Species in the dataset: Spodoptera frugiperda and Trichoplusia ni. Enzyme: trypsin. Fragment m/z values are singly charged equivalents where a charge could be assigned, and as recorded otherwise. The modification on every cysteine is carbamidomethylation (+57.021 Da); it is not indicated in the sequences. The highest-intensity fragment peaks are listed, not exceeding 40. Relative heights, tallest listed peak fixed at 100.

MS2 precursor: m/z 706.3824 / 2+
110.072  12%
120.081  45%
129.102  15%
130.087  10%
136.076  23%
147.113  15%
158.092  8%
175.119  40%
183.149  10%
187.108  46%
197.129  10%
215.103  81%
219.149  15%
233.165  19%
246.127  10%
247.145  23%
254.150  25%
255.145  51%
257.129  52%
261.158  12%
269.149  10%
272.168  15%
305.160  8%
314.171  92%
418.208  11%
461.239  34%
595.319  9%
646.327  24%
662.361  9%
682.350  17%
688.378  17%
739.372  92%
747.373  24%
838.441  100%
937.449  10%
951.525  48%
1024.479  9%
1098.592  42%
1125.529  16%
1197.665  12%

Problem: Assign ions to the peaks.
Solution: 175.12 y1, 595.32 y5, 682.35 y6, 739.37 y7, 838.44 y8, 951.53 y9, 1098.59 y10, 1197.67 y11, 215.10 b2, 314.17 b3, 461.24 b4, 158.09 y1-NH3, 305.16 y2-NH3, 187.11 a2, 219.15 int(VF-CO), 233.17 int(FI-CO), 247.15 int(VF), 261.16 int(FI), 120.08 immonium F

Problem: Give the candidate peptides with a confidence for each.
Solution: DVVFIVGSSSVFR
Estimated confidence: 99%
Could also be: nothing close

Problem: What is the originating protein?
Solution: Transportin-3 (LOC118264968, A0A9R0EH09, Spodoptera frugiperda), residues 407 to 419 (other genes whose proteins hold it: 2).

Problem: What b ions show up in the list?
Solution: b2, b3 and b4.